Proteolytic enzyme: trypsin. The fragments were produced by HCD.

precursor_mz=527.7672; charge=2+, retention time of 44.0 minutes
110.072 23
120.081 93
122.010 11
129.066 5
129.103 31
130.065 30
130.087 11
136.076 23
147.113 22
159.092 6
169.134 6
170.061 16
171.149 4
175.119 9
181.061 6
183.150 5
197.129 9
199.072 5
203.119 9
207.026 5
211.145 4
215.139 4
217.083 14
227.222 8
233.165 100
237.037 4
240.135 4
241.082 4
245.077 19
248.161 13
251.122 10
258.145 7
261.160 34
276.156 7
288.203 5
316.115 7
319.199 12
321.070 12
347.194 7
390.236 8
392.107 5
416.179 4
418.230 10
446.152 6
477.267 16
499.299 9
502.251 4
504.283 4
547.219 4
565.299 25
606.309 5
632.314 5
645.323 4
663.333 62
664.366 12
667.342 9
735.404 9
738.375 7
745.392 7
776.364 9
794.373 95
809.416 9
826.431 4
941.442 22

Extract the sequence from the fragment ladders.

Since the precursor at m/z 527.7672 has charge 2+, its neutral mass is 1053.520 Da.

Take water plus a proton (19.018) as the start and read the y series from the C-terminus:
y1 147.113: +128.095 = K
y2 248.161: +101.048 = T
y3 319.199: +71.038 = A
y4 390.236: +71.037 = A
y5 477.267: +87.031 = S
y6 606.309: +129.042 = E
y7 663.333: +57.024 = G
y8 794.373: +131.040 = M
y9 941.442: +147.069 = F
From the final y ion to the full peptide (MH+): 113.09 = L/I

The spectrum is assigned to LFMGESAATK, calculated mass 1053.516 Da. These steps cannot tell L from I.

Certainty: confident, 99%
Peaks accounted for:
y1: 147.113
y2: 248.161
y3: 319.199
y4: 390.236
y5: 477.267
y6: 606.309
y7: 663.333
y8: 794.373
y9: 941.442
b2: 261.160
y1-H2O: 129.103
y1-NH3: 130.087
y7-H2O: 645.323
y8-H2O: 776.364
a2: 233.165
int. ES-H2O: 199.072
int. ES: 217.083
immonium F: 120.081